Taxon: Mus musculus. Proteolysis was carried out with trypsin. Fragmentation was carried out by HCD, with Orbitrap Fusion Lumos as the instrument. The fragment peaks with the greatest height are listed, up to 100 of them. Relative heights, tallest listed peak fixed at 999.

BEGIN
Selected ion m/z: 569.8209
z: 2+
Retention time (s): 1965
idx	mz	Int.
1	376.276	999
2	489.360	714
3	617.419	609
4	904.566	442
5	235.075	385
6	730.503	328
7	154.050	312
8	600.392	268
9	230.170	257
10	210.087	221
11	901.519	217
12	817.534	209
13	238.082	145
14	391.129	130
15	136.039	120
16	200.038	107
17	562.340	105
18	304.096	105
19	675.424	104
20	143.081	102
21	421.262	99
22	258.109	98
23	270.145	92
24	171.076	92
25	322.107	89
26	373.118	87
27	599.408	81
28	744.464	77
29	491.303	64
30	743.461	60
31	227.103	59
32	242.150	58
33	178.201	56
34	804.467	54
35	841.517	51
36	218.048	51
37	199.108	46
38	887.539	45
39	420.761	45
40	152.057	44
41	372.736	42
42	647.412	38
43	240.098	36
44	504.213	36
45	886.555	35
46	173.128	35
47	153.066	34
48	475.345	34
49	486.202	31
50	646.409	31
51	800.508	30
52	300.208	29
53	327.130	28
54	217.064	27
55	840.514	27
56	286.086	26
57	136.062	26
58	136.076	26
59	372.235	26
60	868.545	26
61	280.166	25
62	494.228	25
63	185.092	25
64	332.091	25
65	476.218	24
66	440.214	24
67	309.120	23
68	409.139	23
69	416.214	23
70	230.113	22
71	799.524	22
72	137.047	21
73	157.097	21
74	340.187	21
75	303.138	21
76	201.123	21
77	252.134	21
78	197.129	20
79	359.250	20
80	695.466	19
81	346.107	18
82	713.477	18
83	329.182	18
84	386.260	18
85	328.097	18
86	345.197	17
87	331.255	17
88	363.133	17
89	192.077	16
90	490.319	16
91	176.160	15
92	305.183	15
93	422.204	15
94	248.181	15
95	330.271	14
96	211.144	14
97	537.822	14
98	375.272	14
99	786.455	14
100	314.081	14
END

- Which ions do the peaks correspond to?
  376.276 y1, 489.360 y2, 617.419 y3, 730.503 y4, 817.534 y5, 904.566 y6, 235.075 b2, 322.107 b3, 409.139 b4, 359.250 y1-NH3, 599.408 y3-H2O, 600.392 y3-NH3, 713.477 y4-NH3, 799.524 y5-H2O, 800.508 y5-NH3, 886.555 y6-H2O, 887.539 y6-NH3, 171.076 b2-CH4SO, 217.064 b2-H2O, 258.109 b3-CH4SO, 304.096 b3-H2O, 391.129 b4-H2O, 504.213 b5-H2O, 537.822 precursor-CH4SO²⁺, 173.128 internal SL-CO, 201.123 internal SL, 242.150 internal LQ, 329.182 internal SLQ, 416.214 internal SSLQ, 230.170 intact tag

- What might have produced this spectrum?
  SM[Oxidation]SSLQIK[TMT6plex]
Confidence in the match: confident, 99%

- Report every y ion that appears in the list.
  y1, y2, y3, y4, y5 and y6.

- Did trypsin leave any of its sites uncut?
  There are none.